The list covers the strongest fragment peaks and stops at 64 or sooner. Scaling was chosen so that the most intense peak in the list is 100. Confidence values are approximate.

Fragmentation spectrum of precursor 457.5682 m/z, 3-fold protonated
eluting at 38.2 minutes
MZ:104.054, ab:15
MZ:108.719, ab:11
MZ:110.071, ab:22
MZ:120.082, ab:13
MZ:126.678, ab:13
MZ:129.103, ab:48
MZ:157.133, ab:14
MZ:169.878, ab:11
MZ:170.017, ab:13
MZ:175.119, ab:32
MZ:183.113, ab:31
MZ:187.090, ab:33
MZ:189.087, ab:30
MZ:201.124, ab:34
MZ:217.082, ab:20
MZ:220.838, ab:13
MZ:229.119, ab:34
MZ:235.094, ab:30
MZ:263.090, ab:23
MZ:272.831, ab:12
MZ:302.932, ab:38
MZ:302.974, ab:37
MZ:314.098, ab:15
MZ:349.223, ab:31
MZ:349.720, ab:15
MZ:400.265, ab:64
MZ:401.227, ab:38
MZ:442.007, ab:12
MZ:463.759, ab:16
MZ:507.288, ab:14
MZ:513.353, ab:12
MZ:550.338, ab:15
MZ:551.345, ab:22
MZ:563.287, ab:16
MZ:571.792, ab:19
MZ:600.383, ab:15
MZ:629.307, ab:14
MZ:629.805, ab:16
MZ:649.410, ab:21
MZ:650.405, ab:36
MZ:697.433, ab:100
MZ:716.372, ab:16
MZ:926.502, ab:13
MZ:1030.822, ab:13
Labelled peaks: 175.119 [y1 +R], 400.265 [y3 +PK], 513.353 [y4 +L], 600.383 [y5 +S], 697.433 [y6 +P], 349.223 [y6^2], 926.502 [y8 +DN], 463.759 [y8^2], 571.792 [y10^2 +SE], 629.307 [y11^2 +D], 229.119 [b2 +LD], 563.287 [y10-NH3^2], 201.124 [a2], 629.805 [y11^2 iso1]
Matches:
1. LDSEDNPSLPKR (prob. 0.99)
PTMs: none | Molecular formula: C57H95N17O22 | Calculated monoisotopic mass: 1369.6838 Da | Backbone bonds with an ion: 8 of 11 | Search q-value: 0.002 | Protein match: Spindlin interactor and repressor of chromatin-binding protein (SPINDOC, Q9BUA3) | Species: Homo sapiens | Observed mass: 1369.683 Da | Peptide ends: one end was not made by the enzyme | Residues the ladder does not order: S3-E4, D5-N6, P10-K11

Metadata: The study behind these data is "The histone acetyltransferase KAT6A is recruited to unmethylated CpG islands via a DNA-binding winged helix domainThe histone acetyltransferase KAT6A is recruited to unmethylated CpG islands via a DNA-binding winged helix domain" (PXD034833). Organism: Homo sapiens. Whole cell NP-40 extracts; FLAG M2 agarose immunoprecipitation; on-bead trypsin digestion after reduction/alkylation; nanoLC C18 25 cm, 50-min gradient; Q Exactive HF data-dependent top10 acquisition, label free. Sample details: strain: HEK293; material: cells; extract: FLAG immunoprecipitation. Protein digestion was performed with trypsin. Measured on Q Exactive HF (HCD).